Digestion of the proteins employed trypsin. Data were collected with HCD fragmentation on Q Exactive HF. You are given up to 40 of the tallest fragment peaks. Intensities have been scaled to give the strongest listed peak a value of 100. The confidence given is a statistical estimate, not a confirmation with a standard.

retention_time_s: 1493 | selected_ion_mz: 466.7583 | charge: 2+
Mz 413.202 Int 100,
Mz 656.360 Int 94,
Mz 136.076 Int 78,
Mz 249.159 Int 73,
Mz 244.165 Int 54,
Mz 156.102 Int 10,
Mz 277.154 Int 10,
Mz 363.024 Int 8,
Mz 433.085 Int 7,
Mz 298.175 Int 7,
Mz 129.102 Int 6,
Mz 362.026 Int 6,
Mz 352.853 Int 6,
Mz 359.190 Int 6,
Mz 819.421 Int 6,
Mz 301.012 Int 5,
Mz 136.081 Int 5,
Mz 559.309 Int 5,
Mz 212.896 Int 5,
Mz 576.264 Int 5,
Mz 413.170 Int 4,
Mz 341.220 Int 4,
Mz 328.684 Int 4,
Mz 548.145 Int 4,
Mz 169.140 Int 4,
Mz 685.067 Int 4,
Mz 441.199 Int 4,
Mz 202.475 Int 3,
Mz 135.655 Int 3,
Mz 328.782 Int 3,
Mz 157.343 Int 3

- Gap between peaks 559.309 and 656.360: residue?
  Gap 97.051: proline (P), residue mass 97.053.

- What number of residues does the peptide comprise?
  Its length is 7 residues.

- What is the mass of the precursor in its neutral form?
  In daltons, 931.502, from (m/z − 1.00728) × 2.

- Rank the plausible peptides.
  {"LYPK[+72.0211]DPK": 0.90}

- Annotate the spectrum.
  129.10 -> y1-H2O | 136.08 -> imm(Y) | 244.17 -> y2 | 249.16 -> a2 | 277.15 -> b2 | 298.18 -> internal-PK[+72.0211] | 328.68 -> y5 2+ | 359.19 -> y3 | 413.20 -> internal-PK[+72.0211]D | 559.31 -> y4 | 576.26 -> internal-YPK[+72.0211]D | 656.36 -> y5 | 819.42 -> y6

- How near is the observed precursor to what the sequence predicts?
  We calculate m/z 466.7580, so the error is +0.6 ppm.